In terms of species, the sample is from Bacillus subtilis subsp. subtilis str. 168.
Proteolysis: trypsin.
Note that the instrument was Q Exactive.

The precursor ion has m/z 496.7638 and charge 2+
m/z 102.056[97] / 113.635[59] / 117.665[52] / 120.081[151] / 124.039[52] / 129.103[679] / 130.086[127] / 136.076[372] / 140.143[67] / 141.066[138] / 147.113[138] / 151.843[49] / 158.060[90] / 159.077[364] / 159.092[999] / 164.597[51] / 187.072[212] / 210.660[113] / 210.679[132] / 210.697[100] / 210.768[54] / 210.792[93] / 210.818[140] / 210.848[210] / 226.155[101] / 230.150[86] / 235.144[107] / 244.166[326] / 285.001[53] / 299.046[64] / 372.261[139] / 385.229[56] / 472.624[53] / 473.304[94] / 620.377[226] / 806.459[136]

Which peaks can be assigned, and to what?
159.092 (Imm-W) | 129.103 (y(1)-18) | 159.077 (a(2)) | 244.166 (y(2)) | 620.377 (y(5)) | 187.072 (b(2)) | 120.081 (Imm-F) | 372.261 (y(3)) | 147.113 (y(1)) | 806.459 (y(6)) | 130.086 (y(1)-17) | 226.155 (y(2)-18) | 102.056 (Imm-E) | 473.304 (y(4)) | 230.150 (internal-TK)

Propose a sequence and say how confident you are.
GEWFTKPK (confident)

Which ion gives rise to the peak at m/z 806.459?
The ion y(6) gives the peak at m/z 806.459; it corresponds to the last 6 residues (WFTKPK), charge 1+.

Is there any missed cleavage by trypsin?
Zero.

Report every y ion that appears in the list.
y1, y2, y3, y4, y5 and y6.

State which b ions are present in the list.
b2.